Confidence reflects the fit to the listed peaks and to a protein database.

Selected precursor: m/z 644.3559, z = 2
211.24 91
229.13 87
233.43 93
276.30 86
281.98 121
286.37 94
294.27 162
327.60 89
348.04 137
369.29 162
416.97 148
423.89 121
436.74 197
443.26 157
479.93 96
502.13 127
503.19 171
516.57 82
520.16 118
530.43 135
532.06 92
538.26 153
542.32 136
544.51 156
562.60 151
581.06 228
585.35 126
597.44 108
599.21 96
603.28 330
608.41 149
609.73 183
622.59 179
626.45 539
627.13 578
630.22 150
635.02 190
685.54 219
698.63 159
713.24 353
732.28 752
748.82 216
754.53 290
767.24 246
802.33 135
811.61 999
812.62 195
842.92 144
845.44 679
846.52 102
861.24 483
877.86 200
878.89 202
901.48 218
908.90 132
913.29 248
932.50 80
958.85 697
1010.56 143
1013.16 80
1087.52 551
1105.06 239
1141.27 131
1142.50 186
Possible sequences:
1. TVEILEDLVEK (firm)
Chemical formula: C57H98N12O21
Calculated monoisotopic mass: 1286.6969 Da
Precursor mass error: +0.2 ppm
Explained intensity: 22%
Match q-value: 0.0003
Measured neutral mass: 1286.697 Da
Assigned peaks: 443.26 is b4, 479.93 is y8++, 538.26 is b5-H2O, 603.28 is y5, 732.28 is y6, 845.44 is y7, 846.52 is y7 isotope, 913.29 is b8, 1087.52 is y9

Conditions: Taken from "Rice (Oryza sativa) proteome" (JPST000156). Origin (species): Oryza sativa. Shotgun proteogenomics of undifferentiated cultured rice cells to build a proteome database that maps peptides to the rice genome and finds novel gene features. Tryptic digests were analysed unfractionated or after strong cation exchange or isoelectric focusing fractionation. The sample: material: undifferentiated cultured cells; extract: tryptic digest. The proteins were cleaved with trypsin. The mass spectrometer used for acquisition was LTQ Orbitrap. Fragments were measured at unit resolution, so match them within 0.5 m/z.